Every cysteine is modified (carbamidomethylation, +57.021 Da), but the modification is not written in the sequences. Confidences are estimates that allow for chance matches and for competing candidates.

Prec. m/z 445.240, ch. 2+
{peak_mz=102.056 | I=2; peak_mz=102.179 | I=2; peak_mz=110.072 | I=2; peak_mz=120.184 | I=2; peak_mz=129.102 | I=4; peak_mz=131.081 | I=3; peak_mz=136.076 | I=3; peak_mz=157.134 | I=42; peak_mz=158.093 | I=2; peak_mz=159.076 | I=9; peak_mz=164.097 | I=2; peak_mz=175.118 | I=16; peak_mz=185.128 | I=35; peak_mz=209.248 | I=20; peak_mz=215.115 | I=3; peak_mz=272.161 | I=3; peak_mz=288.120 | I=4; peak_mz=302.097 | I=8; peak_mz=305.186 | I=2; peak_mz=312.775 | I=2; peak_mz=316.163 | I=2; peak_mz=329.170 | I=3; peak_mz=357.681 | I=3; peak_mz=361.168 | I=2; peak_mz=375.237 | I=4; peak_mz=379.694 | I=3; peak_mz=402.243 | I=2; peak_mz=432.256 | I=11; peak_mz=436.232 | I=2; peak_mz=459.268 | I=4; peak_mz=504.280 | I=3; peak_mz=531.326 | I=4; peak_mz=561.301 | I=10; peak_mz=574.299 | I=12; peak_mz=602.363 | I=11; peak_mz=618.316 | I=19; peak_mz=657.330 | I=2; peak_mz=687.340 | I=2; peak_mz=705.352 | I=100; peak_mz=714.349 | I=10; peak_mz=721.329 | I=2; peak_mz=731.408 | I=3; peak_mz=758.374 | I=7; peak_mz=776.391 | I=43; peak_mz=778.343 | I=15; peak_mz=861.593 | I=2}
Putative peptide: IASGGELSR
How sure: 99%
Mods: none
Explained intensity: 68%
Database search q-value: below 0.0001
Order not fixed by the main ion series: L7-S8
Assigned peaks: 175.12 -> y1, 375.24 -> y3, 504.28 -> y4, 561.30 -> y5, 618.32 -> y6, 705.35 -> y7, 776.39 -> y8, 185.13 -> b2, 272.16 -> b3, 158.09 -> y1-17, 687.34 -> y7-18, 758.37 -> y8-18, 379.69 -> y8-18^2, 157.13 -> a2, 436.23 -> precursor-18^2, 131.08 -> int AS-28, 159.08 -> int AS, 102.06 -> imm E

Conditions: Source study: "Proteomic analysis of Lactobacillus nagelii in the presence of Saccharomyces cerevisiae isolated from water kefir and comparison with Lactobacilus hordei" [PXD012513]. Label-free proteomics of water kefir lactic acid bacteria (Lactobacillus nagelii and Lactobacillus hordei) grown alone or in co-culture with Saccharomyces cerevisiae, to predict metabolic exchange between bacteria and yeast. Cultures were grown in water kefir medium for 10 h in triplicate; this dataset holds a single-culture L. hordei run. Cultures TCA-precipitated, acetone washed, urea lysis with glass-bead disruption, DTT reduction, chloroacetamide alkylation, trypsin digestion, C18 desalting; nanoLC C18 120 min gradient on Q Exactive HF, data-dependent HCD, label-free. For digestion, trypsin was used. How were the spectra acquired? On Q Exactive HF, using HCD.